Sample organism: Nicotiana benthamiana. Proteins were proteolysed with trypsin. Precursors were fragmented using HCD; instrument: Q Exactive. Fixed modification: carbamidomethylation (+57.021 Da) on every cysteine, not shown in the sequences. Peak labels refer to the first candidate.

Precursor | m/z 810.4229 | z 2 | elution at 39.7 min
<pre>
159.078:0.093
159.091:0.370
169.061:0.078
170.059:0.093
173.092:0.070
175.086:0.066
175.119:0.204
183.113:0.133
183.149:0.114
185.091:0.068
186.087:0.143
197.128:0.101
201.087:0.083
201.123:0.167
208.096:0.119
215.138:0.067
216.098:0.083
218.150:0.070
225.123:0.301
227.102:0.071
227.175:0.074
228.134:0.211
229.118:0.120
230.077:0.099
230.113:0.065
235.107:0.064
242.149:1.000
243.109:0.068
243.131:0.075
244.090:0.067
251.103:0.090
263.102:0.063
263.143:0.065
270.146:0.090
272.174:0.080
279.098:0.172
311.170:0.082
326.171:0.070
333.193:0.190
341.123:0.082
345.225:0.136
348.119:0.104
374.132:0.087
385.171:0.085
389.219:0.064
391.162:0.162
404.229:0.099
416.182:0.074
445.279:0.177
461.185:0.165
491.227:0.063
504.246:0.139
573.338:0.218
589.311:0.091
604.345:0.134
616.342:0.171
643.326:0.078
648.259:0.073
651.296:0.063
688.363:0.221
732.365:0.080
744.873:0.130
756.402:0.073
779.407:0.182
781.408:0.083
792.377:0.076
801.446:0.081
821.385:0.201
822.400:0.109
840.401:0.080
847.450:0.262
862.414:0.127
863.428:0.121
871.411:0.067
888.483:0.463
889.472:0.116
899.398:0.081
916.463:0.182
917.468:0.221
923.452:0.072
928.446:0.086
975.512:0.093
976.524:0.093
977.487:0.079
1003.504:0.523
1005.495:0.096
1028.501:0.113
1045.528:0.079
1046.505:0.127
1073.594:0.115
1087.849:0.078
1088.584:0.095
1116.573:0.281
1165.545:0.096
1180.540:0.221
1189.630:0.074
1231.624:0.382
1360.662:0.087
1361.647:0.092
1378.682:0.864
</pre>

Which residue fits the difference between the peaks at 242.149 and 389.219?
For a gap of 147.070, the match is phenylalanine (F), with residue mass 147.068.

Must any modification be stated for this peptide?
No reportable modification.

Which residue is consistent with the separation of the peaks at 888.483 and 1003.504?
Measured gap 115.021 versus residue mass 115.027: a match to aspartate (D).

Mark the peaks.
218.150 y2 +AK, 445.279 y4 +NL, 573.338 y5 +Q, 688.363 y6 +D, 801.446 y7 +L, 888.483 y8 +S, 1003.504 y9 +D, 1116.573 y10 +L, 1231.624 y11 +D, 1378.682 y12 +F, 242.149 b2 +LQ, 389.219 b3 +F, 504.246 b4 +D, 732.365 b6 +LD, 201.123 y2-NH3, 1360.662 y12-H2O, 1361.647 y12-NH3, 744.873 y13-H2O²⁺, 225.123 b2-NH3, 391.162 internal-QFD

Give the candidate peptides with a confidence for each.
LQFDLDSLDQNLAK
Chance of being right: 0.90